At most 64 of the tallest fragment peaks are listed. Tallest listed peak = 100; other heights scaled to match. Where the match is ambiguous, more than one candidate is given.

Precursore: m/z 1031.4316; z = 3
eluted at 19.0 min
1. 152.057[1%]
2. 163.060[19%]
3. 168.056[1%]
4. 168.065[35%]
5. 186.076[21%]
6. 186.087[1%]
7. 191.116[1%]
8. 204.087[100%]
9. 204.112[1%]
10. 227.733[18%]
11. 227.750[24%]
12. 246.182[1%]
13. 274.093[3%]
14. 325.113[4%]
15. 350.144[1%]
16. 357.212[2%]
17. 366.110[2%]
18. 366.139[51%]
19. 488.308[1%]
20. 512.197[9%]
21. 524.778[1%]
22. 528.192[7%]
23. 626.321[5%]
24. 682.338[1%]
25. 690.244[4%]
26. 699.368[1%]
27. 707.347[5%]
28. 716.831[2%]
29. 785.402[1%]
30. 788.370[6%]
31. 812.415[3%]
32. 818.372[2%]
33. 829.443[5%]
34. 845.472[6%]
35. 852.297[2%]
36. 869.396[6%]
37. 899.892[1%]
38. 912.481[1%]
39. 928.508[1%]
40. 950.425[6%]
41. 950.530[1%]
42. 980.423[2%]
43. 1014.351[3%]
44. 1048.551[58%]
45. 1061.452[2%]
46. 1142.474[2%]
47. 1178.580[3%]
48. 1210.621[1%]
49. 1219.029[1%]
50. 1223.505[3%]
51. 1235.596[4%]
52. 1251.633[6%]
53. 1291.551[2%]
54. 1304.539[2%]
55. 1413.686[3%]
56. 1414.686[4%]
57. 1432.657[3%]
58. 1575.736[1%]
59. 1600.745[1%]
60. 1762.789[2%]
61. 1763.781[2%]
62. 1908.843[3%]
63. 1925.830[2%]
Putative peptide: ANATIEVK with an N-glycan of about 2247 Da, composition not settled
Posterior probability: 0.90
Observed mass: 3091.273 Da
What each peak is: {"168.065": "HexNAc-2H2O oxonium", "186.076": "HexNAc-H2O oxonium", "186.087": "b2", "204.087": "HexNAc oxonium", "246.182": "y2", "274.093": "NeuAc-H2O oxonium", "357.212": "y3-H2O", "366.139": "HexHexNAc oxonium", "488.308": "y4", "512.197": "HexHexNAcFuc oxonium", "524.778": "Y1++", "528.192": "Hex2HexNAc oxonium", "626.321": "Y2++", "682.338": "b7-NH3", "699.368": "b7", "707.347": "Y3++", "788.370": "Y4++", "845.472": "Y0", "869.396": "Y5++", "1048.551": "Y1", "1251.633": "Y2", "1413.686": "Y3", "1414.686": "Y3 isotope", "1575.736": "Y4"}

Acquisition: The proteins were cleaved with trypsin. Ion dissociation was performed by HCD.